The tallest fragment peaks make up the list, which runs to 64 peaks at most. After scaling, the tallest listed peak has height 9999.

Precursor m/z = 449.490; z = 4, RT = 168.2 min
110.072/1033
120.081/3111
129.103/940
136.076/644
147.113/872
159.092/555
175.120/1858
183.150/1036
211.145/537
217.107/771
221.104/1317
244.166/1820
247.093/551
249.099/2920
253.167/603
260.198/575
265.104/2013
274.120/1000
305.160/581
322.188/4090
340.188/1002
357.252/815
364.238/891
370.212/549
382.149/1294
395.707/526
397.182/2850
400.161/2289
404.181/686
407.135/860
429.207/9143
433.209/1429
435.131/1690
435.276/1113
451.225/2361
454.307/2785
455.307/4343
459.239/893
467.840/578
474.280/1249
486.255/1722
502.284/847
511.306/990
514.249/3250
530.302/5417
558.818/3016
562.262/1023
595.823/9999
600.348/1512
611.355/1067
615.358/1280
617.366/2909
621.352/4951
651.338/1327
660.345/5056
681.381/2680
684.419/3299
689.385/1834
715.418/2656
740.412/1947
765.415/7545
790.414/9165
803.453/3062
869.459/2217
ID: QHPLEMLRPLEEFR [99%]
Mods: none
Formula: C80H127N23O22S
Share of listed intensity explained: 42%
Bonds covered: 8 of 13
Protein match: Guanylate binding protein, putative (BN1205_106310, B6KR20)
Position in protein: 860-873
Order not fixed by the main ion series: Q1-H2, P3-L4, L7-R8, P9-E11
Fragment matches: 175.120 = y1 +R, 322.188 = y2 +F, 451.225 = y3 +E, 790.414 = y6 +PLE, 395.707 = y6^2, 530.302 = y8^2 +LR, 595.823 = y9^2 +M, 660.345 = y10^2 +E, 765.415 = y12^2 +PL, 305.160 = y2-NH3, 562.262 = y4-H2O, 651.338 = y10-H2O^2, 249.099 = b2-NH3, 459.239 = b4-NH3, 340.188 = PLE internal, 740.412 = PLEMLR internal, 110.072 = immonium H, 120.081 = immonium F

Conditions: Organisms in this study: Homo sapiens and Toxoplasma gondii RH. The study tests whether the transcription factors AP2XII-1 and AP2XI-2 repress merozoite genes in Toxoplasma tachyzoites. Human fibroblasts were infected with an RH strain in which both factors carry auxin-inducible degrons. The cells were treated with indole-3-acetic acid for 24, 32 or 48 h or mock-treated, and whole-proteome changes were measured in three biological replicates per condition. Sample details: strain: RH AP2XII-1 mAID / AP2XI-2 mAID; material: infected human foreskin fibroblast cells; genotype: AP2XII-1 and AP2XI-2 conditional double knockdown (auxin-inducible degron); treatment: indole-3-acetic acid (AP2 depletion); time: 48 h; medium: DMEM with 10% fetal bovine serum. Proteins were cut into peptides with trypsin. Which instrument? Q Exactive HF.